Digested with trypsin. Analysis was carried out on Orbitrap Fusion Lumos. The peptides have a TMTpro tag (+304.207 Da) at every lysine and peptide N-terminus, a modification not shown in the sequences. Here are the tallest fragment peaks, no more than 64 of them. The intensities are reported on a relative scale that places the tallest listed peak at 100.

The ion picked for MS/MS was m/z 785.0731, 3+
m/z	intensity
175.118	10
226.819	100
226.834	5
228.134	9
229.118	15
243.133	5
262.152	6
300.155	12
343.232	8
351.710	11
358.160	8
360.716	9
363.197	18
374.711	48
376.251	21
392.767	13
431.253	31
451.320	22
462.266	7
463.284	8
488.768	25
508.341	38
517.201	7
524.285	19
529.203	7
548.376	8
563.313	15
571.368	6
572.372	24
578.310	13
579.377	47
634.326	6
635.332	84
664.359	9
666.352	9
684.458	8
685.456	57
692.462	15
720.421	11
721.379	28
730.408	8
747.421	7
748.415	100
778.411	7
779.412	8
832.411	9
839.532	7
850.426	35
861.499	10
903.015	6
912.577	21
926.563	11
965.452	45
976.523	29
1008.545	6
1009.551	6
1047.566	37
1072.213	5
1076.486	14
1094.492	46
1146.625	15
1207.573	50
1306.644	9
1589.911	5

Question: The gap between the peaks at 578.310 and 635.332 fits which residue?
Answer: The observed gap, 57.022, agrees with the residue mass of glycine (G), 57.021.

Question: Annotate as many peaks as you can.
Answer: 175.118 y1, 229.118 int LD, 243.133 int LE, 262.152 y2, 300.155 int LDA, 358.160 int LED, 363.197 y3, 462.266 y4, 463.284 b2, 563.313 y5, 578.310 b3, 635.332 b4, 664.359 y6, 720.421 a5, 721.379 y7, 730.408 b5-H2O, 748.415 b5, 832.411 y8-H2O, 850.426 y8, 861.499 b6, 965.452 y9, 976.523 b7, 1047.566 b8, 1076.486 y10-H2O, 1094.492 y10, 1146.625 b9, 1207.573 y11, 1306.644 y12

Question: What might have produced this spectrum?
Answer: SADGILDAVLEDEGTTVTSR
Estimated confidence: 0.98

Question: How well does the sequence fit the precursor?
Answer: m/z calculated: 785.0733. Resulting error: -0.3 ppm.

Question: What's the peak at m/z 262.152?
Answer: m/z 262.152 = y2; the last 2 residues (SR), charge 1+.